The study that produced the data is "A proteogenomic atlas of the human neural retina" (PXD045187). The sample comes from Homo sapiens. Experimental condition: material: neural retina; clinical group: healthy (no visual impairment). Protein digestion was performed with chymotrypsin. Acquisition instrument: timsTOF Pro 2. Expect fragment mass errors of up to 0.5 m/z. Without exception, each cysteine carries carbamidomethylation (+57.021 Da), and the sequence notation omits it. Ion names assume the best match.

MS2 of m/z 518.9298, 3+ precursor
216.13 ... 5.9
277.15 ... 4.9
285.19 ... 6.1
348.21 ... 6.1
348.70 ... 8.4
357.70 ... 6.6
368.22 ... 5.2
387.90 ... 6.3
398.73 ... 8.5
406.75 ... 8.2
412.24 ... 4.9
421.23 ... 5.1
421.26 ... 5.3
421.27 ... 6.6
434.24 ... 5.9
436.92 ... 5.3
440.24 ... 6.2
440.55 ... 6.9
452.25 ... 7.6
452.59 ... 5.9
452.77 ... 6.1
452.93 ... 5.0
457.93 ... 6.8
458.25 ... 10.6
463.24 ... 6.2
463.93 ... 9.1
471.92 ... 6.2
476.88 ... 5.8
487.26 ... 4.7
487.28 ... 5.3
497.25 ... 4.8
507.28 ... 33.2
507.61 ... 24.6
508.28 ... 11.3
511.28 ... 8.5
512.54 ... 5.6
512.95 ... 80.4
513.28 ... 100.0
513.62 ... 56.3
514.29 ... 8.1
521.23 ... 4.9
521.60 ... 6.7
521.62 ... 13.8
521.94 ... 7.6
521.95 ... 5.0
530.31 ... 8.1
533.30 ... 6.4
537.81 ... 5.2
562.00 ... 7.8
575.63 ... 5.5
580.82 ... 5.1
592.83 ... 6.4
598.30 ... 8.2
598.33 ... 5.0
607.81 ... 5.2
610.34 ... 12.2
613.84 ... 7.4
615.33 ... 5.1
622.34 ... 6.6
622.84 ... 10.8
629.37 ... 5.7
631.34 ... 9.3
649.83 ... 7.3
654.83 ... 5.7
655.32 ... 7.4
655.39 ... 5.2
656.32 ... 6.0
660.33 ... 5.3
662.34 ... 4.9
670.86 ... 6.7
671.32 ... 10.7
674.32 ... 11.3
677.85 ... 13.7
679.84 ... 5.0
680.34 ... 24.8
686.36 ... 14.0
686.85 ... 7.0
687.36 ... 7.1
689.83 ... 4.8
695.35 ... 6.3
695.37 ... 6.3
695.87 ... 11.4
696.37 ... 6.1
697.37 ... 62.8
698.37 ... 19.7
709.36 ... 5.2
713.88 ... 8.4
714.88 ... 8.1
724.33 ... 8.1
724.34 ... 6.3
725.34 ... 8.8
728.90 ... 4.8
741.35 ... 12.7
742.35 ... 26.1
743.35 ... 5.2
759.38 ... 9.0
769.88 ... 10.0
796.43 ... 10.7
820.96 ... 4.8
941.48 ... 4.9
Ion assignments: b2 216.13, y7++ 398.73, precursor-H2O+++ 513.28, b6-NH3 598.30, y5 610.34, b6 615.33, b13++ 631.34, y6-NH3 680.34, b14-H2O++ 686.36, y6 697.37, y6 isotope 698.37, y14++ 713.88, b8-H2O 741.35, b8 759.38, y7 796.43
Rank 1: QSEKAAGSVSKSTQF [99%]
PTMs: none | Mass error: -0.6 ppm | Share of listed intensity explained: 29% | Cleavages seen: 7 of 14 | Protein: Mitochondrial fission 1 protein (FIS1, Q9Y3D6) | Residues: 22-36 | Protein's organism: Homo sapiens | Measured neutral mass: 1553.768 Da | Order not shown by the fragments: E3-A6, G7-S8, K11-T13, Q14-F15